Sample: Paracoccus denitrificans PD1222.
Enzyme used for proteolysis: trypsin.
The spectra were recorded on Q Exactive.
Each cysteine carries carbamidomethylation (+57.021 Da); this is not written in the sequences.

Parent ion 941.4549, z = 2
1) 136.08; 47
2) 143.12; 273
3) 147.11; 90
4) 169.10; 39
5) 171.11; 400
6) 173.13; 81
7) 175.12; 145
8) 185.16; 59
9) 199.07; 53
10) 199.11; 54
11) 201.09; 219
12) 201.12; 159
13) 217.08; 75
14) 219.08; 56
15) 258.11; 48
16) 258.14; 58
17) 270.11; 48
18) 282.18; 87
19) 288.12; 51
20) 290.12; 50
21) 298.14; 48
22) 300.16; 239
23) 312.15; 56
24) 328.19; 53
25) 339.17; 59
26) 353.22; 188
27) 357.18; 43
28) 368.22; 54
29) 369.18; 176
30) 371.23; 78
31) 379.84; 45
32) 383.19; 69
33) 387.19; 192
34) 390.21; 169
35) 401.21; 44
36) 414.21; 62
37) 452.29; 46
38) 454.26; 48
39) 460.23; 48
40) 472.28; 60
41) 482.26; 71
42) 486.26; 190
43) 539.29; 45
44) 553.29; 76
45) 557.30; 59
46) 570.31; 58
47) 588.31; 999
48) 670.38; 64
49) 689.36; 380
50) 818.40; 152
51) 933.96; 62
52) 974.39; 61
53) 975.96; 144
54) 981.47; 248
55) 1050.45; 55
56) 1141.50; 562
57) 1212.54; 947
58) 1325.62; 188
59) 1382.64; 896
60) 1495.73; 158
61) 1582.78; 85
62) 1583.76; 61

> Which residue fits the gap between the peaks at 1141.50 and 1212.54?
A difference of 71.04 is observed; it matches alanine (A), residue mass 71.04.

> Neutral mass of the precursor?
Applying (m/z − 1.00728) × 2 yields 1880.895 Da.

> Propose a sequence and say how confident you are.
{"VAESLGLACYETPTGWK": "99%"}

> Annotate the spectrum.
136.08 → imm. Y
143.12 → a2
147.11 → y1
171.11 → b2
173.13 → internal SL-CO
199.07 → internal ES-H2O
199.11 → internal TP
201.09 → internal AE
201.12 → internal SL
217.08 → internal ES
258.14 → internal SLG
270.11 → internal AES-H2O
288.12 → internal AES
300.16 → b3
357.18 → internal TPTG
369.18 → b4-H2O
371.23 → internal SLGL
387.19 → b4
390.21 → y3
401.21 → internal AESL
482.26 → b5-H2O
539.29 → b6-H2O
557.30 → b6
570.31 → y5-H2O
588.31 → y5
670.38 → b7
689.36 → y6
818.40 → y7
981.47 → y8
1141.50 → y9
1212.54 → y10
1325.62 → y11
1382.64 → y12
1495.73 → y13

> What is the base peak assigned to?
The peak at m/z 588.31 is y5: the last 5 residues (PTGWK), charge 1+.

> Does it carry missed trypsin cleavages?
Count: 0.

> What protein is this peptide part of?
phosphoglucomutase (alpha-D-glucose-1,6-bisphosphate-dependent) (Pden_4423, A1BAE3), residues 331 to 347.

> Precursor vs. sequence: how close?
Calculated m/z: 941.4562; error: -1.4 ppm.